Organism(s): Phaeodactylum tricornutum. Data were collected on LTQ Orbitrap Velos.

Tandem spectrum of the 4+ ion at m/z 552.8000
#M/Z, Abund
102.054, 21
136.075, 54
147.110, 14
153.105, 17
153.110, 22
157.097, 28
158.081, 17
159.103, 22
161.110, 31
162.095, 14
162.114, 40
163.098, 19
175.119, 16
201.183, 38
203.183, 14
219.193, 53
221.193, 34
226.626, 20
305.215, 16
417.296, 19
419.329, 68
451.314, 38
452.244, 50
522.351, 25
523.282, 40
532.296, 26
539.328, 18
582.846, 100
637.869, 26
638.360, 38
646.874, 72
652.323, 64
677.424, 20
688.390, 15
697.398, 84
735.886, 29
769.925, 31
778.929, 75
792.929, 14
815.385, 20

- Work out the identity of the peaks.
  imm. E 102.05, imm. Y 136.08, y1 175.12, intact tag 305.22, y4++ 417.30, b1 452.24, b2 523.28, y6++ 539.33, y7++ 582.85, y8-H2O++ 637.87, y8-NH3++ 638.36, y8++ 646.87, b3 652.32, y9-H2O++ 688.39, y9++ 697.40, y10-H2O++ 769.93, y10++ 778.93, b4 815.39

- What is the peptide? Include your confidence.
  (itraq8)-M(ox)AEYTQSEDIIK(itraq8)R
Estimated probability: 99%

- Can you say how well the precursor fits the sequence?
  The calculated m/z equals 552.8002; accordingly, the error equals -0.4 ppm.